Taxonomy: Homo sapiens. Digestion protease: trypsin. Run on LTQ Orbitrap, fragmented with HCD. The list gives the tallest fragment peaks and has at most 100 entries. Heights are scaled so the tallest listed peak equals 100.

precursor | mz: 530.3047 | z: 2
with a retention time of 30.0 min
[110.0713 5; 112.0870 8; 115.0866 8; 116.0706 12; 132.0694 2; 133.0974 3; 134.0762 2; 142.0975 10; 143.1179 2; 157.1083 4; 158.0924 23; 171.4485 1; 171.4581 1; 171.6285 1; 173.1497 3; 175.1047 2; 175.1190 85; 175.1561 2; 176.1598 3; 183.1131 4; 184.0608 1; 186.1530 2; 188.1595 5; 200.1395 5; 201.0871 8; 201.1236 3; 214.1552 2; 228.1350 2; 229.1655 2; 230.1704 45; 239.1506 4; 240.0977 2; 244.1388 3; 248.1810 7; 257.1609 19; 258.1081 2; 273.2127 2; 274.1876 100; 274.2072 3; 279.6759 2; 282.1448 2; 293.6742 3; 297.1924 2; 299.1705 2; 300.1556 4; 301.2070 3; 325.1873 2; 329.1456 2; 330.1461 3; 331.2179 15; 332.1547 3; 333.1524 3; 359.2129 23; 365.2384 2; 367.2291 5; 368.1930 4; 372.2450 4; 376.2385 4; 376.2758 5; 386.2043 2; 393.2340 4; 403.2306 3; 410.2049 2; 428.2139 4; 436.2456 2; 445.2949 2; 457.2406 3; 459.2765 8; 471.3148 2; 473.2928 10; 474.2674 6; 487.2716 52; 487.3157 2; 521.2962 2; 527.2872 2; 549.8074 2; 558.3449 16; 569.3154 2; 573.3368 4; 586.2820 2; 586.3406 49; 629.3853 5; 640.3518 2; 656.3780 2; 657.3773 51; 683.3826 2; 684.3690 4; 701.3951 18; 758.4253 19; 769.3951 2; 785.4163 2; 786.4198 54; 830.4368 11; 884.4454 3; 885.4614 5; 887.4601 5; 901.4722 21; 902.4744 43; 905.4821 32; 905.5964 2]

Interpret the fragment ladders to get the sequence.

The neutral mass of the precursor (m/z 530.3047, 2+) is 1058.595 Da.

The y ladder begins at 19.018 (water plus a proton) and is read from the C-terminus:
y1 175.1190: +156.1012 = R
y2 274.1876: +99.0686 = V
y3 403.2306: +129.0430 = E
y4 474.2674: +71.0368 = A
y5 573.3368: +99.0694 = V
y6 701.3951: +128.0583 = Q
MH+ - last y ion: 358.21 = E with the terminal +229.16

b series, read from the N-terminus, beginning at a proton (1.007):
b1 359.2129: +358.2056 = E with the terminal +229.16
b2 487.2716: +128.0587 = Q
b3 586.3406: +99.0690 = V
b4 657.3773: +71.0367 = A
b5 786.4198: +129.0425 = E
Gap from the last b ion to MH+ - H2O: 255.17 = maybe R + V; order not shown

matched_peptide = [TMT6plex]-EQVAEVR; calculated_mass = 1058.592 Da.

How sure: confident
Fragment ions: 112.0870 (imm. R-NH3); 157.1083 (y1-H2O); 158.0924 (y1-NH3); 175.1190 (y1); 200.1395 (internal-QV-CO); 201.0871 (internal-AE); 228.1350 (internal-QV); 230.1704 (whole tag); 257.1609 (y2-NH3); 274.1876 (y2); 282.1448 (internal-VAE-H2O); 299.1705 (internal-QVA); 300.1556 (internal-VAE); 331.2179 (a1); 359.2129 (b1); 386.2043 (y3-NH3); 403.2306 (y3); 428.2139 (internal-QVAE); 457.2406 (y4-NH3); 459.2765 (a2); 474.2674 (y4); 487.2716 (b2); 521.2962 (prec-H2O 2+); 558.3449 (a3); 569.3154 (b3-NH3); 573.3368 (y5); 586.3406 (b3); 629.3853 (a4); 640.3518 (b4-NH3); 657.3773 (b4); 683.3826 (y6-H2O); 684.3690 (y6-NH3); 701.3951 (y6); 758.4253 (a5); 769.3951 (b5-NH3); 786.4198 (b5)